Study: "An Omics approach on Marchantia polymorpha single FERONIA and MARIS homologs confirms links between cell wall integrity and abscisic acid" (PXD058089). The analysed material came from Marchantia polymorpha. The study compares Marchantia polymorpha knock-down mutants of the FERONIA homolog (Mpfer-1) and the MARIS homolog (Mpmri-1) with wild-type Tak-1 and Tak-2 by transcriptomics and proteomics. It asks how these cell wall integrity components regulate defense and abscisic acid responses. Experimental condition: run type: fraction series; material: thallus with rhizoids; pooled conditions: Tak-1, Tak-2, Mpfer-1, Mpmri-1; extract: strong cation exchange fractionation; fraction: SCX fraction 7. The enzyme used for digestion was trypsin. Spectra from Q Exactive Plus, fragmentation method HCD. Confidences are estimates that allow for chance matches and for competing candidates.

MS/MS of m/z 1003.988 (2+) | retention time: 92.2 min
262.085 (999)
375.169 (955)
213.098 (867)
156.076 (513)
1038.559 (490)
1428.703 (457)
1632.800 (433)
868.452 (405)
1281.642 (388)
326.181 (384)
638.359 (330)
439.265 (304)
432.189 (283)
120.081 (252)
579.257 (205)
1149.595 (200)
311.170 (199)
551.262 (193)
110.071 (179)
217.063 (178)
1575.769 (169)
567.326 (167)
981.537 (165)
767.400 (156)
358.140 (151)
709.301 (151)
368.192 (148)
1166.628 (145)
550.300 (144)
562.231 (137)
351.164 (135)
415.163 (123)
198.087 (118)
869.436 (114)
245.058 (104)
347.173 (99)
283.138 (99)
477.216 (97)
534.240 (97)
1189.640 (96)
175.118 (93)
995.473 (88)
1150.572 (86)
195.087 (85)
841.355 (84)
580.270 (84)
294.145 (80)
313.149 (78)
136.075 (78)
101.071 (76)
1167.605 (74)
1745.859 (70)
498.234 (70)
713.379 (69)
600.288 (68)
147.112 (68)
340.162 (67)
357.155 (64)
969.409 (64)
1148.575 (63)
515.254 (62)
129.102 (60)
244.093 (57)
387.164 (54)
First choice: M[Oxidation]NLGFFDQGLTEAQLLGH
Probability correct: 98%
Competing matches: none in contention
Mods: oxidation on M1 | Intensity explained: 84% | Bond coverage: 16 of 17 | Measured neutral mass: 2005.961 Da | Cleavage: one end was not made by the enzyme | Order taken from the database: M1-N2
Ion assignments: 101.07: immonium Q; 110.07: immonium H; 120.08: immonium F; 156.08: y1; 195.09: y2-18; 198.09: b2-64; 213.10: y2; 244.09: int DQ; 245.06: b2-17; 262.09: b2; 311.17: b3-64; 326.18: y3; 347.17: a3; 357.16: b3-18; 358.14: b3-17; 368.19: b4-64; 375.17: b3; 415.16: b4-17; 432.19: b4; 439.27: y4; 550.30: y5-17; 551.26: a5; 562.23: b5-17; 567.33: y5; 579.26: b5; 638.36: y6; 709.30: b6-17; 767.40: y7; 841.36: b7; 868.45: y8; 969.41: b8; 981.54: y9; 995.47: prec-17^2; 1038.56: y10; 1149.60: y11-17; 1166.63: y11; 1281.64: y12; 1428.70: y13; 1575.77: y14; 1632.80: y15; 1745.86: y16